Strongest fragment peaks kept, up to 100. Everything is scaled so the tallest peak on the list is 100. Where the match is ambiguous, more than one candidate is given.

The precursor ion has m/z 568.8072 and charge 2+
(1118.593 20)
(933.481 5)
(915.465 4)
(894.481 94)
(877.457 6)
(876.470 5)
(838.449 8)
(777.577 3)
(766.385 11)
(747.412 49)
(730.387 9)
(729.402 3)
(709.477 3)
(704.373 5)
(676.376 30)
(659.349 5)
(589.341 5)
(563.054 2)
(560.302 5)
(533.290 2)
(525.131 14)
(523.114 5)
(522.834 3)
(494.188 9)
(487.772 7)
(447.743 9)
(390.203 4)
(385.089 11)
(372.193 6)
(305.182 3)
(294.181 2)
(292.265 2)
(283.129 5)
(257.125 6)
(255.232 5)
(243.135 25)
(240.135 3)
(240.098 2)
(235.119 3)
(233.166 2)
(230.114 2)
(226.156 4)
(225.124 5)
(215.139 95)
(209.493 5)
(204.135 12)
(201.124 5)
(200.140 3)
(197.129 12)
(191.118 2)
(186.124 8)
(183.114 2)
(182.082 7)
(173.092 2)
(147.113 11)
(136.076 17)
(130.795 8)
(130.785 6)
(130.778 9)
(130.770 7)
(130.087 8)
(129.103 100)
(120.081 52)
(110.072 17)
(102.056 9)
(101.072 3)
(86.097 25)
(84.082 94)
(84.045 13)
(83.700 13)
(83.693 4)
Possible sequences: {"EIFASRQTGK": "99%"}
Modifications: none | Monoisotopic mass: 1135.5986 Da | Error: +1.1 ppm | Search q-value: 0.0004 | Protein: DDB1- and CUL4-associated factor 1 (DCAF1, Q9Y4B6) | Taxon: Homo sapiens
What each peak is: 147.113 is y1, 204.135 is y2, 305.182 is y3, 589.341 is y5, 676.376 is y6, 747.412 is y7, 894.481 is y8, 447.743 is y8++, 243.135 is b2, 390.203 is b3, 704.373 is b6, 933.481 is b8, 129.103 is y1-H2O, 130.087 is y1-NH3, 186.124 is y2-H2O, 659.349 is y6-NH3, 729.402 is y7-H2O, 730.387 is y7-NH3, 876.470 is y8-H2O, 877.457 is y8-NH3, 225.124 is b2-H2O, 372.193 is b3-H2O, 915.465 is b8-H2O, 102.056 is a1, 215.139 is a2, 230.114 is internal-QT, 84.045 is Imm-E-H2O, 84.082 is Imm-K-NH3, 86.097 is Imm-L/I, 101.072 is Imm-Q, 120.081 is Imm-F

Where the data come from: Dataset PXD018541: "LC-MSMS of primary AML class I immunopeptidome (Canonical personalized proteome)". The analysed material came from Homo sapiens. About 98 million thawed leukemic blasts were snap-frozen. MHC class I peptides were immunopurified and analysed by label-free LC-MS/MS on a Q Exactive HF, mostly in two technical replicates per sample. Conditions of this sample: material: leukemic blasts; clinical group: acute myeloid leukemia; extract: MHC class I peptides. Protease treatment was omitted before the peptides were measured. Measurements were performed with Q Exactive HF as the instrument.